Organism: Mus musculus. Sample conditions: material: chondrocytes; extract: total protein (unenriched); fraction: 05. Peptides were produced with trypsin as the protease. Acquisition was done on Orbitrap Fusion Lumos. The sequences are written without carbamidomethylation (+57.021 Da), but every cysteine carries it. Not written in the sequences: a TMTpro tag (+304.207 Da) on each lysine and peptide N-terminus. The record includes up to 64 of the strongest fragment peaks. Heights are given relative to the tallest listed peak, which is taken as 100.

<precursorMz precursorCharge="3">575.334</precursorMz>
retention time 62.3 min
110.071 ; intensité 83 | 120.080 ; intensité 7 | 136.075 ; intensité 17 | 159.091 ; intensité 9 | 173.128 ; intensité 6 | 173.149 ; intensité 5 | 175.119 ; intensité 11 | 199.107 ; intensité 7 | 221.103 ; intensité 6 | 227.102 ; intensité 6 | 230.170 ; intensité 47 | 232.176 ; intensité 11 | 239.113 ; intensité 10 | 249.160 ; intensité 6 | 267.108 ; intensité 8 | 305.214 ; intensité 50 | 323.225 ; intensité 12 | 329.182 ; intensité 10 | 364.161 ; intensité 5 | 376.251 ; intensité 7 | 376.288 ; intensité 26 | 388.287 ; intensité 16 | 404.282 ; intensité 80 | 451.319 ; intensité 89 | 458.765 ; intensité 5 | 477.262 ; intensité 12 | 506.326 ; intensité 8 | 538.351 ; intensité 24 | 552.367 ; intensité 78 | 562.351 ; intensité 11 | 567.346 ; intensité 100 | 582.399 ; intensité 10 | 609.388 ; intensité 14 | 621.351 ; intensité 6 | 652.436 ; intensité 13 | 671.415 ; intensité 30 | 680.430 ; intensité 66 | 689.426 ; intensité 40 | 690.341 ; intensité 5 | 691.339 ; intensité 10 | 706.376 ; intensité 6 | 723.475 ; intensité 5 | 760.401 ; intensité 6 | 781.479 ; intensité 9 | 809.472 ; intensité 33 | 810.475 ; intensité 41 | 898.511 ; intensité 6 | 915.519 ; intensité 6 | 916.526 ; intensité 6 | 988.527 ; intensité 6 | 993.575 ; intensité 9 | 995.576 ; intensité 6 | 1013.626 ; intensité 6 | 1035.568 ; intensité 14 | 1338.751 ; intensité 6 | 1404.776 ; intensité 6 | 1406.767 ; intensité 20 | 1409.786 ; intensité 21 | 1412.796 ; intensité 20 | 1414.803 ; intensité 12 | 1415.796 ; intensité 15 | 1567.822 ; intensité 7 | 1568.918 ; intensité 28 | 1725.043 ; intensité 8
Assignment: VYLEPEHTK
ID confidence: secure
Chemical formula: C67[13C]14H128N14[15N]4O22
Explained intensity: 61%
Cleavages seen: 7 of 8
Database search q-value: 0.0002
Organism: Mus musculus
Order not shown by the fragments: P5-E6
Labelled peaks:
ion	m/z
b2	567.346
y1	451.319
imm. H	110.071
b1	404.282
y2	552.367
b3	680.430
intact tag	305.214
y3	689.426
b4	809.472
y3-H2O	671.415
a1	376.288
imm. Y	136.075
b6	1035.568
a3	652.436
int HT	239.113
a4	781.479
int EH	267.108
int EP-CO	199.107
int EP	227.102
y5+i	916.526
int HT-H2O	221.103
y5	915.519
int PEH	364.161